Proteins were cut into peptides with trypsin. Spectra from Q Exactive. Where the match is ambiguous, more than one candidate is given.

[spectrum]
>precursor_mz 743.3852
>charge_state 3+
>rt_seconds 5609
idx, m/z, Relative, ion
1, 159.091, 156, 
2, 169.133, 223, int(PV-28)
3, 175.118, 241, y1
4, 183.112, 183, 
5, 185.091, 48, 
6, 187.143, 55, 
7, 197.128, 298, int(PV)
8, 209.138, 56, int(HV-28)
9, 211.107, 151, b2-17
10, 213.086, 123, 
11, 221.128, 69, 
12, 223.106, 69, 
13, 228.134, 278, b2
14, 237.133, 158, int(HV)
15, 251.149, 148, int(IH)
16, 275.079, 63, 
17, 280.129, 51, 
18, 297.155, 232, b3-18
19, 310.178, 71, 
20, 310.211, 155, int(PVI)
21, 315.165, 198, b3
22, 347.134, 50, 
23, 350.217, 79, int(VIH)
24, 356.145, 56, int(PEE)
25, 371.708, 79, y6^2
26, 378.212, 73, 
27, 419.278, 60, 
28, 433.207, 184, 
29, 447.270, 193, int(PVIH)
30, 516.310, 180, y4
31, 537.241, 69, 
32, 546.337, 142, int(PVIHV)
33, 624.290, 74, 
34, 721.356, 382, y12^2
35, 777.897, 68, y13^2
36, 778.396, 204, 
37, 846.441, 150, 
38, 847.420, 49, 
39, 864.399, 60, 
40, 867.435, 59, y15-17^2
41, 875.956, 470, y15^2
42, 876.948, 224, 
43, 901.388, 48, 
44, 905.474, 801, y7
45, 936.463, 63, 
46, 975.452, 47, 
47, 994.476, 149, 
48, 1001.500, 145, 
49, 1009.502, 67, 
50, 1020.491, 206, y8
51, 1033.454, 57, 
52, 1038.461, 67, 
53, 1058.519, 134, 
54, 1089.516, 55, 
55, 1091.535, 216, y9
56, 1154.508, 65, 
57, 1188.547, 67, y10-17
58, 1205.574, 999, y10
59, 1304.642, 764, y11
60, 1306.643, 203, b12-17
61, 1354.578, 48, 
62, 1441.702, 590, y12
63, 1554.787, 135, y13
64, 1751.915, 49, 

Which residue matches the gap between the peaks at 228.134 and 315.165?
Taking the difference yields 87.031, in agreement with serine (S), residue mass 87.032.

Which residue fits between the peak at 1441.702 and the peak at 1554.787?
For a gap of 113.085, the match is leucine or isoleucine (L/I), with residue mass 113.084.

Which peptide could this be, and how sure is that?
INSYPVIHVNADYPEEVIR
Estimated probability: 99%
Also possible: none found

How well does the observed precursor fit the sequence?
The theoretical m/z is 743.3831, which gives an error of +2.9 ppm.